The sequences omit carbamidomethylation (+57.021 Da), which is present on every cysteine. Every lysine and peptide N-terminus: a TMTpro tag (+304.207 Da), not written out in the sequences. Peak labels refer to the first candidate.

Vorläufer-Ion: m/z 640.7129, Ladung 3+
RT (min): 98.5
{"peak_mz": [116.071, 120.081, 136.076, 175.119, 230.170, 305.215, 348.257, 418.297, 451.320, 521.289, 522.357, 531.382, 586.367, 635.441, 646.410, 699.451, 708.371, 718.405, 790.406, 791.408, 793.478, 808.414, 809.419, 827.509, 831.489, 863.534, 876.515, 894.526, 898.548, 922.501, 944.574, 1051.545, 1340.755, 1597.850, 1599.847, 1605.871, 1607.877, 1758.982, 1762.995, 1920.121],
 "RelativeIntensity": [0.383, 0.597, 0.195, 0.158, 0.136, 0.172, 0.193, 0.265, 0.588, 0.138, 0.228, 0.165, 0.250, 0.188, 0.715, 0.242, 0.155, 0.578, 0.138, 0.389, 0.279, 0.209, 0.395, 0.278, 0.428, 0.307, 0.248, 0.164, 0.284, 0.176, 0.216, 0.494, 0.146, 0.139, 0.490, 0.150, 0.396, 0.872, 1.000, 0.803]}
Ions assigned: 1920.121 precursor+ | 646.410 b(3)+ | 120.081 imm. F | 898.548 y(8)+ | 793.478 b(4)+ | 827.509 y(7)+ | 418.297 b(1)+ | 586.367 y(5)+ | 876.515 b(5)-H2O+ | 699.451 y(6)+ | 305.215 whole tag | 531.382 b(2)+ | 894.526 b(5)+ | 175.119 y(1)+
Peptide candidates: {"LLDFTQAQLLQGLR": "99%"}
Modifications: only the fixed ones | Molecular formula: C81[13C]7H147N21[15N]2O24 | Calculated monoisotopic mass: 1919.1165 Da | Precursor error: +0.2 ppm | Share of listed intensity explained: 35% | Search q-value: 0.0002 | Observed mass: 1919.117 Da | Stretches of unproven order: L10-L13

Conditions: The sample derives from Rattus norvegicus. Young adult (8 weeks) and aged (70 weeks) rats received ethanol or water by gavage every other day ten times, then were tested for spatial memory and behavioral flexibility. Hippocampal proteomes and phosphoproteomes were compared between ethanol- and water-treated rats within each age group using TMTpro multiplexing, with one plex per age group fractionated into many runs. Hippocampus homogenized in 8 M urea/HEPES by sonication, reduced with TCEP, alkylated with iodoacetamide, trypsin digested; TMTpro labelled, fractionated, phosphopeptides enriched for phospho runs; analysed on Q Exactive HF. Experimental condition: material: hippocampus; time: aged (70 weeks old at start); tmt mix: ethanol gavage and water gavage rats; fraction: 21. Protease used: trypsin. Instrument for these spectra: Q Exactive HF.